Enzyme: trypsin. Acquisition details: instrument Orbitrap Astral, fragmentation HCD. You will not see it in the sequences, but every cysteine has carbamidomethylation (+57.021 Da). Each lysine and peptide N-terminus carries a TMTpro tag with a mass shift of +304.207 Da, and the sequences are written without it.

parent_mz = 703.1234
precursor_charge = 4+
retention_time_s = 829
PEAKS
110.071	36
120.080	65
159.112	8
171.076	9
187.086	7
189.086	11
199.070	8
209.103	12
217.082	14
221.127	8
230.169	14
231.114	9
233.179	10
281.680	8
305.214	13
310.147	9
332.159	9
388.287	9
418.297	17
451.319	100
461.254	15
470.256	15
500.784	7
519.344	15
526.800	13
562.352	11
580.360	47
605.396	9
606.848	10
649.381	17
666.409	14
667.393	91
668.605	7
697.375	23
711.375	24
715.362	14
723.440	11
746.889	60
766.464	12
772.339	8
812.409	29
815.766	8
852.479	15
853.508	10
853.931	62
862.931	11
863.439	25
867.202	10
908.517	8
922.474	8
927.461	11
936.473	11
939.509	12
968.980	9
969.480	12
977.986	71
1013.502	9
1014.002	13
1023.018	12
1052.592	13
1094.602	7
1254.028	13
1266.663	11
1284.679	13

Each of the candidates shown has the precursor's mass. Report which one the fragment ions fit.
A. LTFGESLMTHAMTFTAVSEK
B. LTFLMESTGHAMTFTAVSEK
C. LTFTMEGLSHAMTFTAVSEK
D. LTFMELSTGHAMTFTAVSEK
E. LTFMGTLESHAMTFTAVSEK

A - LTFGESLMTHAMTFTAVSEK. The b and y ions that match come to 18 for A, 14 for B, 14 for C, 14 for D and 14 for E.

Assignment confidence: 99%
Assignments: 451.319: y1 | 580.360: y2 | 667.393: y3 | 766.464: y4 | 715.362: y17 3+ | 418.297: b1 | 519.344: b2 | 666.409: b3 | 723.440: b4 | 852.479: b5 | 939.509: b6 | 1052.592: b7 | 1284.679: b9 | 711.375: b10 2+ | 746.889: b11 2+ | 812.409: b12 2+ | 862.931: b13 2+ | 936.473: b14 2+ | 562.352: y2-H2O | 281.680: y2-H2O 2+ | 649.381: y3-H2O | 1266.663: b9-H2O | 853.931: b13-H2O 2+ | 927.461: b14-H2O 2+ | 977.986: b15-H2O 2+ | 1013.502: b16-H2O 2+ | 189.086: int(ES-CO) | 199.070: int(ES-H2O) | 209.103: int(HA) | 217.082: int(ES) | 310.147: int(THA) | 110.071: imm. H | 120.080: imm. F | 305.214: cleaved tag | 1014.002: b16-H2O 2+ M+1